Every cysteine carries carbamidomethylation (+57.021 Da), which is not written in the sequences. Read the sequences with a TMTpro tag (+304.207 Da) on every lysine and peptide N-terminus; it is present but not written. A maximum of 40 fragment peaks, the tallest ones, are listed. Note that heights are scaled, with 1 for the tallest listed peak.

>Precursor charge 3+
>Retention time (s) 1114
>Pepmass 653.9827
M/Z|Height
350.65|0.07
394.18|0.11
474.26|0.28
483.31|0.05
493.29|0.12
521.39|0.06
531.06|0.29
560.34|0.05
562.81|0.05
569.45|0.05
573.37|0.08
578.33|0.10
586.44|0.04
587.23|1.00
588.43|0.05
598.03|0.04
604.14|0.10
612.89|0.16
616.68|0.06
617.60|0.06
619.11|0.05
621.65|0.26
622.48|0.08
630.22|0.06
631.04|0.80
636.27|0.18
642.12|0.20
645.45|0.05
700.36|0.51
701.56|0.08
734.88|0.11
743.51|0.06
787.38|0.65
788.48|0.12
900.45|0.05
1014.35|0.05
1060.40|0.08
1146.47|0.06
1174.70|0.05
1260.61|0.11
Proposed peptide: GDGPGGGGSGGLSPEPSDR
ID confidence: 90%
Alternative assignments: none found
Molecular formula: C73[13C]7H127N23[15N]2O32; Monoisotopic mass: 1958.9255 Da; Error: +0.4 ppm; Matched intensity: 69%; Bond coverage: 5 of 18; From protein: Starch-binding domain-containing protein 1 (Stbd1, Q8C7E7); Measured neutral mass: 1958.926 Da; Specificity: one end was not made by the enzyme; Residues the ladder does not order: G1-S9, P14-E15, P16-R19
Marked peaks: [(587.23, "b12^2"), (631.04, "b13^2"), (787.38, "y7"), (700.36, "y6"), (531.06, "b11^2"), (474.26, "y4"), (493.29, "b10-H2O^2"), (788.48, "y7 M+1"), (394.18, "y7^2"), (734.88, "b15-H2O^2"), (1260.61, "b13"), (578.33, "b12-H2O^2"), (1060.40, "b11"), (350.65, "y6^2"), (1014.35, "y10"), (900.45, "y8")]

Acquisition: Taxon: Mus musculus. Sample conditions: material: liver; mixed channels: liver from 8 mouse strains (129S1/SvImJ, A/J, C57BL/6J, CAST/EiJ, NOD/ShiLtJ, NZO/HlLtJ, PWK/PhJ, WSB/EiJ). Proteins were cut into peptides with trypsin. Instrument: Orbitrap Eclipse (fragmentation by CID). Fragments were measured at unit resolution, so match them within 0.5 m/z.